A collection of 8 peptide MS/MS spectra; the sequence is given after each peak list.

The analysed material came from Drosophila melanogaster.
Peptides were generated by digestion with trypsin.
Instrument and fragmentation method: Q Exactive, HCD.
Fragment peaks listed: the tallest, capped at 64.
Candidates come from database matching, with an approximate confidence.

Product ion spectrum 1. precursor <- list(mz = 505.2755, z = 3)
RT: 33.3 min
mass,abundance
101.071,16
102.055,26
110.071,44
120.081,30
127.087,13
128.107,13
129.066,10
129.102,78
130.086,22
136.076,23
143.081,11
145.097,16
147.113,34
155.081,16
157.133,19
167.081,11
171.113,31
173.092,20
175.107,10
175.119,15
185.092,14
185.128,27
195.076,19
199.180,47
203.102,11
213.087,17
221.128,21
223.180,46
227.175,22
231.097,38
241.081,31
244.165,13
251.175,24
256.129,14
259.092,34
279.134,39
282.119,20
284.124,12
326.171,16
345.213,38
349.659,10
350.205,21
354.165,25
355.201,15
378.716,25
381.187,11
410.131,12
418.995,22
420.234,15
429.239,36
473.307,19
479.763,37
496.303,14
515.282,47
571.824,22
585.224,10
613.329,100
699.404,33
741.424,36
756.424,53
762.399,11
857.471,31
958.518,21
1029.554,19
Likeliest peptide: EEILATTGPEKPTK
Assignment confidence: 99%
Peak identities:
102.055 a1
129.102 y1-H2O
130.086 y1-NH3
147.113 y1
231.097 a2
241.081 b2-H2O
256.129 internal TGP
259.092 b2
284.124 internal GPE
345.213 y3
350.205 y6++
354.165 b3-H2O
378.716 y7++
420.234 y8-H2O++
429.239 y8++
473.307 y4
479.763 y9++
515.282 y10++
571.824 y11++
699.404 y6
756.424 y7
857.471 y8
958.518 y9
1029.554 y10

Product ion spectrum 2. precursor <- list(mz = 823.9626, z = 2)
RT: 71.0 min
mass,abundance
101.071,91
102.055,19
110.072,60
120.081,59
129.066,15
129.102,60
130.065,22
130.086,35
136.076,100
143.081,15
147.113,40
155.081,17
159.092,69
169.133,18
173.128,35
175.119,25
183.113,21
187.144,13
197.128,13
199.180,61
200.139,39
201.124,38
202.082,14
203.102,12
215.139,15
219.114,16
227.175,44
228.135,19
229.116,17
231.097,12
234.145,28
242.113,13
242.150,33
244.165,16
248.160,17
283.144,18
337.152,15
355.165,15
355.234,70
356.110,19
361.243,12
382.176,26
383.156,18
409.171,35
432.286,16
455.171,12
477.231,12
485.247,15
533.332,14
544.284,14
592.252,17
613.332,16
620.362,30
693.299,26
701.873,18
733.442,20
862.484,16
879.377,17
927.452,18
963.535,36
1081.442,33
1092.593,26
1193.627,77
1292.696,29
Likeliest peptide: LLQVTETELSTALTK
Assignment confidence: 99%
Peak identities:
101.071 imm(Q)
102.055 imm(E)
129.102 y1-H2O
130.086 y1-NH3
147.113 y1
199.180 a2
227.175 b2
248.160 y2
355.234 b3
361.243 y3
432.286 y4
533.332 y5
620.362 y6
701.873 y13-H2O++
733.442 y7
862.484 y8
963.535 y9
1193.627 y11
1292.696 y12

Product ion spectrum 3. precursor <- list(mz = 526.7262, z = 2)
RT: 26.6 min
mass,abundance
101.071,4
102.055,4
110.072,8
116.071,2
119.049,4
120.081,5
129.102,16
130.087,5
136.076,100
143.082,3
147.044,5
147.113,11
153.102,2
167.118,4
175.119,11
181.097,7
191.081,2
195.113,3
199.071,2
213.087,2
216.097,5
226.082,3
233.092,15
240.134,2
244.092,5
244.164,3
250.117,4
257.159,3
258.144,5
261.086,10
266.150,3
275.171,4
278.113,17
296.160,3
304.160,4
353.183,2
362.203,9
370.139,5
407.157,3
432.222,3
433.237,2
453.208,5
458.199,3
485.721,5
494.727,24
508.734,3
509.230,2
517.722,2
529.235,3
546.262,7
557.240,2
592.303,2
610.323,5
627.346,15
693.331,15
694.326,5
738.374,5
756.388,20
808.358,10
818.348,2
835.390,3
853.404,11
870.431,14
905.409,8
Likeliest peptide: M(+15.99)PDFNQER
Assignment confidence: 99%
Peak identities:
101.071 imm(Q)
102.055 imm(E)
120.081 imm(F)
175.119 y1
181.097 b2-CH4SO
304.160 y2
432.222 y3
453.208 y7++
494.727 prec-CH4SO++
517.722 prec-H2O++
529.235 y4-NH3
546.262 y4
693.331 y5
808.358 y6
905.409 y7

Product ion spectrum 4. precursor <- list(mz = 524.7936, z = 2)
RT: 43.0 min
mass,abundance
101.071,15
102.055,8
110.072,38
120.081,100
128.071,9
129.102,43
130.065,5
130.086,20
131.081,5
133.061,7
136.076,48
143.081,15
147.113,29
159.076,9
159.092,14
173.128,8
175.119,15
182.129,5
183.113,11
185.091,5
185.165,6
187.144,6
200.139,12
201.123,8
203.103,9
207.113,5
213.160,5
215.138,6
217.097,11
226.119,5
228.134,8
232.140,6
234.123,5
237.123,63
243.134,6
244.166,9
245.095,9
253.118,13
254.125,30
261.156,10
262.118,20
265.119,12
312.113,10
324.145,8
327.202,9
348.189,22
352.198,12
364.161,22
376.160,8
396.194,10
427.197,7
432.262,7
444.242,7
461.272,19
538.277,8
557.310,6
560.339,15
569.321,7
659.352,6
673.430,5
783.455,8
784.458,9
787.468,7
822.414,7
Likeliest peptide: FNNLVISNK
Assignment confidence: 99%
Peak identities:
120.081 imm(F)
129.102 y1-H2O
130.086 y1-NH3
147.113 y1
234.123 a2
245.095 b2-NH3
261.156 y2
262.118 b2
327.202 internal NLV
348.189 y3
376.160 b3
444.242 y4-NH3
461.272 y4
560.339 y5
673.430 y6
787.468 y7

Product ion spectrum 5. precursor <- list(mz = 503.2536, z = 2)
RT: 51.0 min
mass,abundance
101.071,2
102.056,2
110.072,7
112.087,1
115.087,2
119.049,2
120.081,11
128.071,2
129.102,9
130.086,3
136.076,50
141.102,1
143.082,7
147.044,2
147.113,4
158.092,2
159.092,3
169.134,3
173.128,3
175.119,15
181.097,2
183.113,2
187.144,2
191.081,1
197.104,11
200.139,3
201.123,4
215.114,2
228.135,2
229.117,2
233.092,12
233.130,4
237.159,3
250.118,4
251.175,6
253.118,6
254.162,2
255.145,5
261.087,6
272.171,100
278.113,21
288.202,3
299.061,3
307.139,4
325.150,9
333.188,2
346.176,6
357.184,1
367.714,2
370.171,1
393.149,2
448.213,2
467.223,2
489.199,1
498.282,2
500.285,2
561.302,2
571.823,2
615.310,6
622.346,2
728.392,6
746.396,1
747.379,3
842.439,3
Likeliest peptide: YNIDLDPR
Assignment confidence: 99%
Peak identities:
112.087 imm(R-NH3)
136.076 imm(Y)
158.092 y1-NH3
175.119 y1
200.139 internal NI-CO
201.123 internal ID-CO
228.135 internal NI
229.117 internal ID
250.118 a2
254.162 y2-H2O
255.145 y2-NH3
261.087 b2-NH3
272.171 y2
278.113 b2
370.171 y3-NH3
489.199 b4-NH3
500.285 y4
615.310 y5
728.392 y6
842.439 y7

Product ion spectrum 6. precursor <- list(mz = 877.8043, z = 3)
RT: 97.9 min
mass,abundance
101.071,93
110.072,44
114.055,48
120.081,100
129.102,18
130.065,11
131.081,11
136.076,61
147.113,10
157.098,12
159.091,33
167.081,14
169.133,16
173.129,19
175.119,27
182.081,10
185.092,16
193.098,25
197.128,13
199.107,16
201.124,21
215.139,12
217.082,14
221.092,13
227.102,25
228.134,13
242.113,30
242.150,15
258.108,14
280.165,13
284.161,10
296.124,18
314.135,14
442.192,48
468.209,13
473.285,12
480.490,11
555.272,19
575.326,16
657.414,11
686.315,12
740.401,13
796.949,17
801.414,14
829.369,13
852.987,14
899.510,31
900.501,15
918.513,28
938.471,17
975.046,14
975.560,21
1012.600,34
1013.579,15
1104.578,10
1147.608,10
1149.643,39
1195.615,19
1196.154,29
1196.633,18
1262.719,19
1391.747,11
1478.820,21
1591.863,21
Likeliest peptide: (+42.01)-AQPSEQIMILSELHLNQALGQIR
Assignment confidence: 99%
Peak identities:
101.071 imm(Q)
110.072 imm(H)
114.055 b1
175.119 y1
242.113 b2
242.150 internal ALG
296.124 internal PSE-H2O
314.135 internal PSE
442.192 internal QPSE
473.285 y4
575.326 y10++
657.414 y6
686.315 internal PSEQIM
801.414 b14-H2O++
852.987 y15++
899.510 y8
918.513 y16++
975.046 y17++
1012.600 y9
1149.643 y10
1262.719 y11
1478.820 y13
1591.863 y14

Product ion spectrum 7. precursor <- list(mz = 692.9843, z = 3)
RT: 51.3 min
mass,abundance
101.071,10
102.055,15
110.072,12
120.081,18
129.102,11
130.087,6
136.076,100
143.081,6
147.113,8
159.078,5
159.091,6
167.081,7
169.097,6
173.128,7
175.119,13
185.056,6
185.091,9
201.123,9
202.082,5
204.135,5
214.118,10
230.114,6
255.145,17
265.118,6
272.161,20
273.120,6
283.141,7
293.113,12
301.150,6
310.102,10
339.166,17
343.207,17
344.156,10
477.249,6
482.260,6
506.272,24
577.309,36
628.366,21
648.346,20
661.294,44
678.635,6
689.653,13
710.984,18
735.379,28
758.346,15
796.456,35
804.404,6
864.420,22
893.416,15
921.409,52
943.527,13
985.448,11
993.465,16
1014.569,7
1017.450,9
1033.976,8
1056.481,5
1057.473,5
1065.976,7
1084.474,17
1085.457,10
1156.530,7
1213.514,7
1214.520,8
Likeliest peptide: RPEYDPYYEESAAYAPR
Assignment confidence: 99%
Peak identities:
102.055 imm(E)
136.076 imm(Y)
143.081 internal AA
169.097 internal AP
175.119 y1
230.114 internal SAA
255.145 y2-NH3
265.118 internal EY-CO
293.113 internal EY
343.207 y3
506.272 y4
577.309 y5
648.346 y6
661.294 b5
735.379 y7
758.346 b6
864.420 y8
893.416 a7
921.409 b7
993.465 y9
1056.481 a8
1084.474 b8
1156.530 y10
1213.514 b9
1214.520 b9 iso1

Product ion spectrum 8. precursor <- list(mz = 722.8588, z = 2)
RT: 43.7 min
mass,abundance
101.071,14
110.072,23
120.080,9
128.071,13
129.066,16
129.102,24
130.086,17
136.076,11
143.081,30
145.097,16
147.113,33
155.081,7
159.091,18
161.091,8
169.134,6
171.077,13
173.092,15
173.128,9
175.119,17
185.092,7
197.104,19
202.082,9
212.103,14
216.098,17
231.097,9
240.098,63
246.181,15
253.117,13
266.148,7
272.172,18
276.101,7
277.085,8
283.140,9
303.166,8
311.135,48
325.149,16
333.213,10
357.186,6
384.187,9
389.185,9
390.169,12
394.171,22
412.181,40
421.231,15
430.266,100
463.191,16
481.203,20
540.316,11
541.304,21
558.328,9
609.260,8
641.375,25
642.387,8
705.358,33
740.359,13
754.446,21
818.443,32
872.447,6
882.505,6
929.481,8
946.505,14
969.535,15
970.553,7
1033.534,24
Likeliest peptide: (-17.03)-QQATSQLM(+15.99)QPSVK
Assignment confidence: 99%
Peak identities:
101.071 imm(Q)
129.102 y1-H2O
130.086 y1-NH3
145.097 internal AT-CO
147.113 y1
155.081 internal AT-H2O
173.092 internal AT
185.092 internal PS
212.103 a2
216.098 internal SQ
240.098 b2
246.181 y2
276.101 internal M(+15.99)Q
283.140 a3
311.135 b3
333.213 y3
384.187 a4
389.185 internal QLM(+15.99)
394.171 b4-H2O
412.181 b4
430.266 y4
481.203 b5-H2O
540.316 y5-H2O
558.328 y5
609.260 b6-H2O
705.358 y6
740.359 b7
754.446 y7-CH4SO
818.443 y7
882.505 y8-CH4SO
929.481 y8-NH3
946.505 y8
969.535 y9-CH4SO
1033.534 y9